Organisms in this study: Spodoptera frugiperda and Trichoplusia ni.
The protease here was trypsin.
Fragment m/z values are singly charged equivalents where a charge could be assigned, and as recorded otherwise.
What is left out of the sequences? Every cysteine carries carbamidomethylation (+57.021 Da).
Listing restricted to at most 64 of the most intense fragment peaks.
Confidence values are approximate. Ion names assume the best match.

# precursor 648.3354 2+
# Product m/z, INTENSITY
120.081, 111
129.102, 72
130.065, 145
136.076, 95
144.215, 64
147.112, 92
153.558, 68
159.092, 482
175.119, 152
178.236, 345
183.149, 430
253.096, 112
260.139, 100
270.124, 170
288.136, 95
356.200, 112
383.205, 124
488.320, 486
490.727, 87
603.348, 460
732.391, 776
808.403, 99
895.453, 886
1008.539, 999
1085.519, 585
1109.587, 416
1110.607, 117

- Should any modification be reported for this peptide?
  Yes - deamidation on N6.

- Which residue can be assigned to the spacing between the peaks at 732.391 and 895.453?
  Measured gap 163.062 versus residue mass 163.063: a match to tyrosine (Y).

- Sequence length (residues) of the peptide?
  The peptide has 10 residues.

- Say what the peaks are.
  136.076 [imm Y], 159.092 [imm W], 175.119 [y1], 260.139 [a2], 270.124 [b2-H2O], 288.136 [b2], 383.205 [b3-H2O], 488.320 [y4], 603.348 [y5], 732.391 [y6], 895.453 [y7], 1008.539 [y8], 1109.587 [y9]

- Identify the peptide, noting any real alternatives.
  WTLYEN(deam)SLIR
Chance of being right: 99%